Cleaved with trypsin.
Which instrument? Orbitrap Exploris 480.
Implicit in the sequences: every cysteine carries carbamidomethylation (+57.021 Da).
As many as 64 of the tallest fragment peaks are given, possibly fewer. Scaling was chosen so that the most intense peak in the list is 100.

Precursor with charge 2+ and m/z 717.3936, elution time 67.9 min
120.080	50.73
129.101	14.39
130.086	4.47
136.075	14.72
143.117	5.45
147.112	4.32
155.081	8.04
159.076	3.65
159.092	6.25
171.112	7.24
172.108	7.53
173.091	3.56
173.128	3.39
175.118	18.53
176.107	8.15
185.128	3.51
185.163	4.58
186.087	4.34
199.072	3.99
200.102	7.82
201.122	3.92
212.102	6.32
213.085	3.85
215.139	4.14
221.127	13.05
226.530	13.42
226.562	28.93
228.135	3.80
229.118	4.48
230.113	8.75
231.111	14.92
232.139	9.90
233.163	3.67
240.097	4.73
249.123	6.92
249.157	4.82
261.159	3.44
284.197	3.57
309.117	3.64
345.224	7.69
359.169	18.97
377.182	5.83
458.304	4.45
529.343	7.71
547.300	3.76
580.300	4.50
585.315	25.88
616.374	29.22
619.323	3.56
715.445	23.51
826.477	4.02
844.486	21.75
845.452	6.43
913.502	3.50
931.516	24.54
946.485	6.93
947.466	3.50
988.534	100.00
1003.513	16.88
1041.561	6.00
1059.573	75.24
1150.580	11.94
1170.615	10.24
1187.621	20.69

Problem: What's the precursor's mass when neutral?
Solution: The m/z less the proton mass (1.00728), all multiplied by 2, is 1432.773 Da.

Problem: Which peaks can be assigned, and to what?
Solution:
175.118  y1 +R
232.139  y2 +G
345.224  y3 +L
458.304  y4 +L
529.343  y5 +A
616.374  y6 +S
715.445  y7 +V
844.486  y8 +E
931.516  y9 +S
988.534  y10 +G
1059.573  y11 +A
1187.621  y12 +Q
826.477  y8-H2O
913.502  y9-H2O
1041.561  y11-H2O
1170.615  y12-NH3
585.315  y12-H2O 2+
143.117  internal LG-CO
159.076  internal SA
171.112  internal LG
172.108  internal QA-CO
185.128  internal AL
200.102  internal QA
201.122  internal EV-CO
228.135  internal VQ
229.118  internal EV
284.197  internal LLG
120.080  F immonium

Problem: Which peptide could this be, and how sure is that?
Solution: FVQAGSEVSALLGR
Certainty: 0.99
Could also be: none close

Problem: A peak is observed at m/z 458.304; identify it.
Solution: m/z 458.304 is labelled y4, which refers to the last 4 residues (LLGR), charge 1+.